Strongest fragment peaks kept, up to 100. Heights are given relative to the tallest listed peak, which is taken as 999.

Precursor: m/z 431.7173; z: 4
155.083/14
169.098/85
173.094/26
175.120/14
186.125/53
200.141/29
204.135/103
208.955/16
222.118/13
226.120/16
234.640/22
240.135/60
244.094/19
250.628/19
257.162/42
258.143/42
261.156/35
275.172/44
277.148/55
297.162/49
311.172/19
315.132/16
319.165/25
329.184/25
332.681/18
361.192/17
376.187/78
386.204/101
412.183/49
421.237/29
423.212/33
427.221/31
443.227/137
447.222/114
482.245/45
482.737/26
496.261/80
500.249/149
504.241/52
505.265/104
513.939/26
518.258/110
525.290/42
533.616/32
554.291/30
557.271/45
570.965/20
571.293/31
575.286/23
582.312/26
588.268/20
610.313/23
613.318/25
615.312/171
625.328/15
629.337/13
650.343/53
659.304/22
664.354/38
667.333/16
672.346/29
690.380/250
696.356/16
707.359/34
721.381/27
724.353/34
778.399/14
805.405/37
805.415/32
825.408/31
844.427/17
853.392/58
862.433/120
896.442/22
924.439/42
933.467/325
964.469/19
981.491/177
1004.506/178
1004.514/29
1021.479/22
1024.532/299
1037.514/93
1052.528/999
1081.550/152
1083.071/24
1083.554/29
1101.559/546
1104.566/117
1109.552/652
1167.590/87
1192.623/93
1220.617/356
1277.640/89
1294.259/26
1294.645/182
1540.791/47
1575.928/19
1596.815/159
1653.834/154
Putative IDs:
1. [+57.0215]-KAEGGGGGGRPGAPAAGDGK, weak, 45%
2. K[+57.0215]AEGGGGGGRPGAPAAGDGK, very weak, 10%
Assignments (first sequence): 204.135: y2; 319.165: y3; 376.187: y4; 447.222: y5; 518.258: y6; 615.312: y7; 1167.590: y14; 186.125: b1; 257.162: b2; 386.204: b3; 443.227: b4; 222.118: b4++; 500.249: b5; 250.628: b5++; 557.271: b6; 981.491: b11; 1109.552: b13; 1277.640: b15; 240.135: b2-NH3; 964.469: b11-NH3; 482.737: b11-NH3++; 1021.479: b12-NH3; 1081.550: a13; 427.221: precursor-H2O++++; 575.286: precursor+++; 862.433: precursor++; 226.120: int PGA; 244.094: int EGG; 311.172: int APAA; 315.132: int AEGG; 412.183: int PAAGD

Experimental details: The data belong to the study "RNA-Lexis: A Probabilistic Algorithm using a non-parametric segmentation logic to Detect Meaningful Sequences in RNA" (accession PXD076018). Sampled organism(s): Homo sapiens. Enzyme used for proteolysis: trypsin. Spectrometer: Orbitrap Exploris 480. Processing: isotope clusters collapsed and converted to charge 1; other peaks left as measured.